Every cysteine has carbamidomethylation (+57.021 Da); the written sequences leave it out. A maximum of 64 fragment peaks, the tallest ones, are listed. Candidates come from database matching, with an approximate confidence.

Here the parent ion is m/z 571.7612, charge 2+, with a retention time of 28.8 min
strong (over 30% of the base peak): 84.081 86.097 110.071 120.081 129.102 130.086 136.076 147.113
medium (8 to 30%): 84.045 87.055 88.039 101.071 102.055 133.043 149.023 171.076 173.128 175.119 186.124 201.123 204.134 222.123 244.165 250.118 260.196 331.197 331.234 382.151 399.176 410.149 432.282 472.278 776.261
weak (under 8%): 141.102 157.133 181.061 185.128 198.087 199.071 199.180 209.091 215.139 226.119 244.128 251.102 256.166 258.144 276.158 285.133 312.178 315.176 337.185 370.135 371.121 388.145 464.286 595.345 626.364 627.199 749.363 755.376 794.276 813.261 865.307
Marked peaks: y1 147.113, y2 260.196, y3 331.234, y4 432.282, y5 595.345, y6 755.376, b4 388.145, y1-H2O 129.102, y1-NH3 130.086, b2-H2O 198.087, b2-NH3 199.071, b4-H2O 370.135, b4-NH3 371.121, b7-H2O 794.276, b8-H2O 865.307, a1 101.071, immonium Q-NH3 84.045, immonium K-NH3 84.081, immonium L/I 86.097, immonium D 88.039, immonium C(cam) 133.043, immonium Y 136.076
Proposed peptide: QSGDCYTALK
Confidence: 0.99
Alternative assignments: none in contention
Mods: only the fixed ones
Calculated monoisotopic mass: 1141.5074 Da
Share of listed intensity explained: 55%
Backbone bonds with an ion: 6 of 9
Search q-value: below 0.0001
Protein match: Barrier-to-autointegration factor-like protein (G4V9G9)
Location: 73-82
Species: Schistosoma mansoni
Precursor neutral mass: 1141.508 Da

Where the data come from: Organism(s): Schistosoma mansoni. Recorded for this sample: material: male head; time: adult, 45 days after mouse infection; sex: male. Digestion of the proteins employed trypsin.